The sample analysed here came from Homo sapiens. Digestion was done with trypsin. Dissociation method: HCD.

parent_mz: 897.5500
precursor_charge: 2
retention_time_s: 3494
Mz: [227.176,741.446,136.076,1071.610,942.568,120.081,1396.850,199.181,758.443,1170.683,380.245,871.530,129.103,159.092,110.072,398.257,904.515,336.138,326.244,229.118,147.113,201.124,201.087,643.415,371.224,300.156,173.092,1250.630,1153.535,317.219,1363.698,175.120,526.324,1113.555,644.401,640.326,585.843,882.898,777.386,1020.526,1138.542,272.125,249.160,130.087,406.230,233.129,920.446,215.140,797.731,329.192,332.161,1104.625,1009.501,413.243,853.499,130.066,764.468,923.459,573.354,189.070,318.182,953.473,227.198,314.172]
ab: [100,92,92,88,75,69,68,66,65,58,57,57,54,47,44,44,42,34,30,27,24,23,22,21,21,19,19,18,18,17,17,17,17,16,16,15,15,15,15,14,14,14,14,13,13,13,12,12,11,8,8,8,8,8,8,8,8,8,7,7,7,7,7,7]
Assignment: (ac)-ARKLLVEALDVNIGIK
Probability: 0.99
Modified residues: acetylation on the N-terminus
Molecular formula: C81H144N22O23
Monoisotopic mass: 1793.0775 Da
Backbone bonds with an ion: 9 of 15
Species: Homo sapiens
Measured neutral mass: 1793.085 Da
Peak annotations: 147.113: y1, 317.219: y3, 643.415: y6, 758.443: y7, 871.530: y8, 942.568: y9, 1071.610: y10, 1170.683: y11, 585.843: y11++, 1396.850: y13, 398.257: b3, 129.103: y1-H2O, 130.087: y1-NH3, 380.245: b3-H2O, 300.156: VEA internal, 314.172: EAL internal, 326.244: LLV internal, 413.243: LVEA internal